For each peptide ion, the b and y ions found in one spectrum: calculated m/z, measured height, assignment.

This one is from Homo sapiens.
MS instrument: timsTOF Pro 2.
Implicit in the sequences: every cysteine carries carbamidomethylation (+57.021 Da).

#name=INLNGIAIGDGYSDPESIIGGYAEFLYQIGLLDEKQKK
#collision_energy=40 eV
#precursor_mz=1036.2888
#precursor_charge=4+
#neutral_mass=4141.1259
#m/e | RelativeIntensity | annotation
455.261 | 388 | b(4)
512.283 | 756 | b(5)
586.356 | 908 | y(10)^2+
696.404 | 533 | b(7)
809.488 | 631 | b(8)
866.509 | 480 | b(9)
1043.565 | 658 | y(17)^2+
1072.075 | 645 | y(18)^2+
1100.586 | 349 | y(19)^2+
1157.128 | 1000 | y(20)^2+
1201.621 | 506 | b(12)
1257.186 | 776 | y(22)^2+
1321.707 | 638 | y(23)^2+
1403.680 | 388 | b(14)

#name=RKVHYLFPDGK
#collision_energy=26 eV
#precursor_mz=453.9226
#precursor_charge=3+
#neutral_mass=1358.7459
#m/e | RelativeIntensity | annotation
399.243 | 703 | b(6)^2+
416.214 | 839 | y(4)
472.777 | 671 | b(7)^2+
538.282 | 374 | y(9)^2+
563.282 | 406 | y(5)
607.327 | 1000 | b(10)^2+
676.366 | 426 | y(6)
684.394 | 658 | b(5)
797.478 | 677 | b(6)
944.547 | 471 | b(7)

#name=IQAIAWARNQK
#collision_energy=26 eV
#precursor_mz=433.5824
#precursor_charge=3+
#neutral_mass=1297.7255
#m/e | RelativeIntensity | annotation
242.150 | 228 | b(2)
313.187 | 178 | b(3)
401.720 | 28 | y(6)^2+
437.238 | 368 | y(7)^2+
493.780 | 234 | y(8)^2+
529.299 | 444 | y(9)^2+
545.315 | 231 | y(4)
593.328 | 241 | y(10)^2+
616.353 | 551 | y(5)
802.432 | 444 | y(6)
873.469 | 1000 | y(7)
986.553 | 122 | y(8)
1057.590 | 23 | y(9)

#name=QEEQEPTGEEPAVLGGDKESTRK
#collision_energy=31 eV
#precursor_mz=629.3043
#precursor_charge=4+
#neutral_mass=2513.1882
#m/e | RelativeIntensity | annotation
489.254 | 1000 | y(9)^2+
491.294 | 274 | y(4)
515.210 | 401 | b(4)
545.796 | 898 | y(10)^2+
595.330 | 879 | y(11)^2+
630.849 | 688 | y(12)^2+
644.252 | 777 | b(5)
679.375 | 707 | y(13)^2+
808.418 | 669 | y(15)^2+
836.929 | 790 | y(16)^2+
887.453 | 815 | y(17)^2+
935.979 | 580 | y(18)^2+
977.501 | 548 | y(9)
1090.585 | 293 | y(10)

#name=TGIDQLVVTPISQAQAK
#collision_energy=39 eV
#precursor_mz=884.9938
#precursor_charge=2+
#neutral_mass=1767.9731
#m/e | RelativeIntensity | annotation
346.208 | 655 | y(3)
515.246 | 542 | b(5)
628.330 | 148 | b(6)
632.336 | 845 | y(6)
727.398 | 782 | b(7)
745.420 | 394 | y(7)
826.467 | 514 | b(8)
842.473 | 1000 | y(8)
927.515 | 570 | b(9)
943.521 | 500 | y(9)
1042.589 | 747 | y(10)
1141.658 | 465 | y(11)
1423.779 | 225 | b(14)

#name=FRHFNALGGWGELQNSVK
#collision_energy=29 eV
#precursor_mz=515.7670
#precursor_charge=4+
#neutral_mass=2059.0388
#m/e | RelativeIntensity | annotation
246.181 | 233 | y(2)
304.177 | 297 | b(2)
351.677 | 503 | b(5)^2+
387.196 | 1000 | b(6)^2+
441.236 | 105 | b(3)
447.256 | 311 | y(4)
472.248 | 401 | b(8)^2+
500.759 | 328 | b(9)^2+
559.285 | 404 | y(10)^2+
575.315 | 401 | y(5)
588.304 | 160 | b(4)
593.799 | 203 | b(10)^2+
622.310 | 244 | b(11)^2+
644.338 | 308 | y(12)^2+
686.831 | 360 | b(12)^2+
688.399 | 375 | y(6)
702.347 | 180 | b(5)
773.384 | 328 | b(6)
817.441 | 279 | y(7)
874.463 | 294 | y(8)
886.468 | 172 | b(7)
943.490 | 259 | b(8)
1000.511 | 451 | b(9)
1117.564 | 160 | y(10)
1372.655 | 169 | b(12)

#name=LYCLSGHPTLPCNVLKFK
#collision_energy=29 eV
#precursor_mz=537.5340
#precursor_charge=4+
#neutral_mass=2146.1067
#m/e | RelativeIntensity | annotation
277.155 | 362 | b(2)
294.181 | 383 | y(2)
422.276 | 250 | y(3)
437.185 | 292 | b(3)
503.281 | 835 | y(8)^2+
535.360 | 160 | y(4)
634.429 | 426 | y(5)
658.873 | 559 | y(11)^2+
727.403 | 1000 | y(12)^2+
748.472 | 255 | y(6)
755.914 | 782 | y(13)^2+
799.430 | 362 | y(14)^2+
855.972 | 319 | y(15)^2+
908.502 | 133 | y(7)
927.474 | 553 | b(16)^2+
935.987 | 458 | y(16)^2+
1005.555 | 106 | y(8)
1029.482 | 505 | b(9)
1118.639 | 282 | y(9)
1219.687 | 686 | y(10)
1316.740 | 197 | y(11)

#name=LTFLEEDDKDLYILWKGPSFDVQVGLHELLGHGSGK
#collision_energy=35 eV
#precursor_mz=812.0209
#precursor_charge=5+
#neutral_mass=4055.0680
#m/e | RelativeIntensity | annotation
475.292 | 539 | b(4)
602.825 | 992 | y(12)^2+
603.780 | 677 | b(10)^2+
604.334 | 792 | b(5)
652.359 | 892 | y(13)^2+
655.352 | 677 | y(7)
660.322 | 639 | b(11)^2+
716.389 | 908 | y(14)^2+
733.377 | 269 | b(6)
798.396 | 846 | b(13)^2+
823.436 | 885 | y(16)^2+
848.404 | 523 | b(7)
897.479 | 961 | y(9)
963.431 | 354 | b(8)
989.013 | 1000 | y(19)^2+
1081.571 | 469 | y(21)^2+
1174.611 | 823 | y(22)^2+
1204.643 | 854 | y(12)
1206.552 | 354 | b(10)
1231.153 | 861 | y(23)^2+
1263.626 | 161 | b(21)^2+
1319.637 | 362 | b(11)